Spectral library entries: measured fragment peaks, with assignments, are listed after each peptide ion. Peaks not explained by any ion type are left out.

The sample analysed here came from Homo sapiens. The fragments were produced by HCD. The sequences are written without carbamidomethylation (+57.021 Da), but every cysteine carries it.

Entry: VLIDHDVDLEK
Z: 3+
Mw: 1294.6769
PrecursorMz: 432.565
mzs: [102.055, 110.071, 129.102, 130.086, 147.112, 185.164, 213.159, 253.092, 258.144, 276.155, 366.176, 389.237, 428.213, 467.184, 476.718, 485.727, 533.259, 542.268, 598.810, 718.358, 855.416, 970.441]
intensities: [32, 31, 68, 40, 63, 100, 24, 25, 23, 20, 12, 29, 65, 16, 17, 60, 11, 67, 32, 37, 15, 33]
annotation: ["imm(E)", "imm(H)", "y1-H2O", "y1-NH3", "y1", "a2", "b2", "int(DH)", "y2-H2O", "y2", "int(IDH)", "y3", "y7²⁺", "int(DHDV)", "y8-H2O²⁺", "y8²⁺", "y9-H2O²⁺", "y9²⁺", "y10²⁺", "y6", "y7", "y8"]
Probability: 0.99

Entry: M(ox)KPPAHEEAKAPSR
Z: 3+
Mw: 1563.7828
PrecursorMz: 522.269
mzs: [195.113, 212.139, 266.148, 276.136, 359.205, 430.244, 500.934, 512.758, 516.601, 548.277, 558.338, 596.805, 629.375, 636.324, 636.815, 645.331, 758.414, 887.450, 1024.507, 1192.630]
intensities: [2, 17, 3, 10, 5, 5, 5, 5, 2, 4, 3, 26, 3, 3, 4, 100, 4, 8, 2, 3]
annotation: ["int(PP)", "b2-CH4SO", "int(PPA)", "b2", "y3", "y4", "p-CH4SO³⁺", "y9²⁺", "p-NH3³⁺", "y10²⁺", "y5", "y11²⁺", "y6", "y12-H2O²⁺", "y12-NH3²⁺", "y12²⁺", "y7", "y8", "y9", "y11"]
Probability: 0.99

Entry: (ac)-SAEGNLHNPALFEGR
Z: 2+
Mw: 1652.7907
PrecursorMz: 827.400
mzs: [110.071, 183.076, 201.086, 232.140, 252.108, 330.128, 361.183, 387.151, 414.197, 501.193, 508.249, 520.765, 577.307, 614.276, 621.337, 634.333, 662.840, 723.340, 727.361, 751.332, 762.881, 789.422, 818.393, 818.889, 837.379, 865.375, 903.465, 1033.468, 1040.522, 1146.550, 1153.609, 1324.673, 1422.664]
intensities: [6, 10, 10, 18, 9, 16, 8, 11, 7, 14, 20, 17, 6, 24, 9, 5, 19, 5, 7, 28, 8, 100, 15, 39, 6, 38, 70, 8, 56, 8, 9, 8, 7]
annotation: ["imm(H)", "b2-H2O", "b2", "y2", "int(HN)", "b3", "y3", "b4", "int(EGNL)", "b5", "y4", "y9²⁺", "y10²⁺", "b6", "y5", "y11²⁺", "y12²⁺", "a7", "y13²⁺", "b7", "y14²⁺", "y7", "p-H2O²⁺", "p-NH3²⁺", "a8", "b8", "y8", "b10", "y9", "b11", "y10", "y12", "b13"]
Probability: 0.99

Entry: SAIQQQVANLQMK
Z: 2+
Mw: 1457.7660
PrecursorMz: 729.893
mzs: [129.103, 147.113, 242.151, 257.126, 272.161, 278.154, 400.220, 406.213, 519.298, 528.281, 585.806, 594.316, 633.343, 642.343, 650.859, 656.338, 704.379, 721.384, 755.408, 803.450, 914.487, 931.509, 1042.533, 1059.565, 1187.623]
intensities: [13, 34, 47, 23, 45, 36, 35, 36, 24, 24, 26, 39, 45, 14, 32, 26, 100, 19, 19, 70, 16, 58, 23, 73, 35]
annotation: ["y1-H2O", "y1", "int(IQ)", "int(QQ)", "b3", "y2", "b4", "y3", "y4", "b5", "y10-NH3²⁺", "y10²⁺", "y5", "y11-NH3²⁺", "y11²⁺", "b6", "y6", "p-NH3²⁺", "b7", "y7", "y8-NH3", "y8", "y9-NH3", "y9", "y10"]
Probability: 0.99